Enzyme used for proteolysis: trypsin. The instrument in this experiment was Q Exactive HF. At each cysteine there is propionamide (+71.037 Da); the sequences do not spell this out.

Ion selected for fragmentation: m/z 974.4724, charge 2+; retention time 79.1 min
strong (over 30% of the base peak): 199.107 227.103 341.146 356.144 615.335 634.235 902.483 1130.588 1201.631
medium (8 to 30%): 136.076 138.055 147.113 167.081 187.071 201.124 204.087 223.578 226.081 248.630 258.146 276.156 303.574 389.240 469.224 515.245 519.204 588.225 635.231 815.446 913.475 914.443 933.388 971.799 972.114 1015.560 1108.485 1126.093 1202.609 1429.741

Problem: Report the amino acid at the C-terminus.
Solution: The residue is lysine (K).

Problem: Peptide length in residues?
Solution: 17 residues.

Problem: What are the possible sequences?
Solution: PEEYDLADLSSLPEIEK
Assignment confidence: 0.99

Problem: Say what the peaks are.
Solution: 615.335 -> y5 | 356.144 -> b3 | 227.103 -> b2 | 634.235 -> b5 | 1201.631 -> y11 | 1130.588 -> y10 | 902.483 -> y8 | 199.107 -> a2 | 1429.741 -> y13 | 1015.560 -> y9 | 147.113 -> y1 | 815.446 -> y7 | 933.388 -> b8 | 276.156 -> y2 | 389.240 -> y3 | 258.146 -> y2-H2O | 519.204 -> b4 | 201.124 -> int. LS | 187.071 -> int. AD | 136.076 -> Imm-Y

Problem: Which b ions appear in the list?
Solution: b2, b3, b4, b5 and b8.

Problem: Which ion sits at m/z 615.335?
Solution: The signal at m/z 615.335 is annotated y5: the last 5 residues (PEIEK), charge 1+.